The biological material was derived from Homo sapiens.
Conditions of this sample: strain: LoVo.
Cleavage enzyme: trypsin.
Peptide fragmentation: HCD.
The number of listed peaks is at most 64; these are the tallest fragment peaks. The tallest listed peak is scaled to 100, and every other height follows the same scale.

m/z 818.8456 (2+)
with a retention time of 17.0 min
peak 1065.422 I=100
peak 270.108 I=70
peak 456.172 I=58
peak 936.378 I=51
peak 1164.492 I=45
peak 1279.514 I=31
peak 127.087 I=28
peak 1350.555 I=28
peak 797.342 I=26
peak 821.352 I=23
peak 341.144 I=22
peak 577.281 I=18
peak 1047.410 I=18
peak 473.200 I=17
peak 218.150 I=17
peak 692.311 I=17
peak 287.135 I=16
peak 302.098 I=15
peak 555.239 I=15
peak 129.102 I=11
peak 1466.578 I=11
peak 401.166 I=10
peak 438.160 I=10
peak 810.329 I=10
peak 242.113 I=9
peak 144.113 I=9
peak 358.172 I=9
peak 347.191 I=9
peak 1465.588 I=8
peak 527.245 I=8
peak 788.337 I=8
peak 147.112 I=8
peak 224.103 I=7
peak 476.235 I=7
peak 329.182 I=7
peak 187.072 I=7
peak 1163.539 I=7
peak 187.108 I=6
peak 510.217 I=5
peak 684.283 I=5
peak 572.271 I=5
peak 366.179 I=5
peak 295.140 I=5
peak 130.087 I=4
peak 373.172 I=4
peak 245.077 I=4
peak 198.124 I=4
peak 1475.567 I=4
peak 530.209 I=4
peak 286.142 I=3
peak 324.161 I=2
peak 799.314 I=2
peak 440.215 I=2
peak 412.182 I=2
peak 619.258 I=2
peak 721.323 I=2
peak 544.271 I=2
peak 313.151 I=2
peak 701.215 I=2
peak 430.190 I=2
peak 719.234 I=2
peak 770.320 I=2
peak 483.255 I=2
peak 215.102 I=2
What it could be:
#1 (carb)-KDADVEDEDTEEAK (confidence 99%)
Molecular formula: C64H101N17O33; Precursor mass error: +1.1 ppm; Measured neutral mass: 1635.677 Da; Order taken from the database: none
Matched peaks:
peak 1065.422 I=100 <y9>
peak 270.108 I=70 <b2-NH3>
peak 456.172 I=58 <b4-NH3>
peak 936.378 I=51 <y8>
peak 1164.492 I=45 <y10>
peak 1279.514 I=31 <y11>
peak 127.087 I=28 <?>
peak 1350.555 I=28 <y12>
peak 797.342 I=26 <?>
peak 821.352 I=23 <y7>
peak 341.144 I=22 <b3-NH3>
peak 577.281 I=18 <y5>
peak 1047.410 I=18 <y9-H2O>
peak 473.200 I=17 <b4>
peak 218.150 I=17 <y2>
peak 692.311 I=17 <y6>
peak 287.135 I=16 <b2>
peak 302.098 I=15 <internal DAD>
peak 555.239 I=15 <b5-NH3>
peak 129.102 I=11 <y1-H2O>
peak 1466.578 I=11 <?>
peak 401.166 I=10 <internal DADV>
peak 438.160 I=10 <?>
peak 810.329 I=10 <precursor-NH3(2+)>
peak 242.113 I=9 <?>
peak 144.113 I=9 <a1>
peak 358.172 I=9 <b3>
peak 347.191 I=9 <y3>
peak 1465.588 I=8 <y13>
peak 527.245 I=8 <?>
peak 788.337 I=8 <?>
peak 147.112 I=8 <y1>
peak 224.103 I=7 <?>
peak 476.235 I=7 <y4>
peak 329.182 I=7 <y3-H2O>
peak 187.072 I=7 <internal DA>
peak 1163.539 I=7 <?>
peak 187.108 I=6 <internal DV-CO>
peak 510.217 I=5 <?>
peak 684.283 I=5 <b6-NH3>
peak 572.271 I=5 <b5>
peak 366.179 I=5 <?>
peak 295.140 I=5 <?>
peak 130.087 I=4 <y1-NH3>
peak 373.172 I=4 <?>
peak 245.077 I=4 <internal ED>
peak 198.124 I=4 <?>
peak 1475.567 I=4 <?>
peak 530.209 I=4 <?>
peak 286.142 I=3 <internal ADV>
peak 324.161 I=2 <?>
peak 799.314 I=2 <b7-NH3>
peak 440.215 I=2 <?>
peak 412.182 I=2 <?>
peak 619.258 I=2 <?>
peak 721.323 I=2 <?>
peak 544.271 I=2 <a5>
peak 313.151 I=2 <?>
peak 701.215 I=2 <?>
peak 430.190 I=2 <?>
peak 719.234 I=2 <?>
peak 770.320 I=2 <?>
peak 483.255 I=2 <?>
peak 215.102 I=2 <internal DV>